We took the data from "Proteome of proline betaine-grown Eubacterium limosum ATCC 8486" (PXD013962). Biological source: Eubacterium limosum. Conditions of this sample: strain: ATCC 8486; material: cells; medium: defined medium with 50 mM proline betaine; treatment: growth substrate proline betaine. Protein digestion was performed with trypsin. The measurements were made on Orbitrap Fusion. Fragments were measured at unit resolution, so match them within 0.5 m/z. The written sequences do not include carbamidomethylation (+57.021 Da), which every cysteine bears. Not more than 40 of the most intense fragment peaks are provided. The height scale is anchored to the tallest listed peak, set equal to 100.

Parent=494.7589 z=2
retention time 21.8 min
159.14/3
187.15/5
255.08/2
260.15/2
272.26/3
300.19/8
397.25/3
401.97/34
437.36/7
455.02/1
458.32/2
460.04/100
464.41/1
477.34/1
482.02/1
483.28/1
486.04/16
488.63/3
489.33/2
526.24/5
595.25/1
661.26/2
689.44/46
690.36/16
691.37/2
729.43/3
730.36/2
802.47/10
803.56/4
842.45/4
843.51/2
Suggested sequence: DAIYEHLK
Reliability: secure
Close rivals: none found
Mods: none
Chemical formula: C45H69N11O14
Calculated mass: 987.5025 Da
Error: +0.7 ppm
Explained intensity: 59%
Cleavages seen: 7 of 7
From protein: Ribose-5-phosphate isomerase (B2M23_01950, A0AAC9QRL3)
Residues: 16-23
Organism: Eubacterium limosum
Neutral mass: 987.503 Da
Residues whose order the peaks leave open: none
Labelled peaks:
159.14	a2
187.15	b2
260.15	y2
272.26	a3
300.19	b3
397.25	y3
401.97	y6^2
437.36	y7^2
486.04	precursor-H2O^2
526.24	y4
689.44	y5
690.36	y5 isotope
729.43	b6
730.36	b6 isotope
802.47	y6
803.56	y6 isotope
842.45	b7
843.51	b7 isotope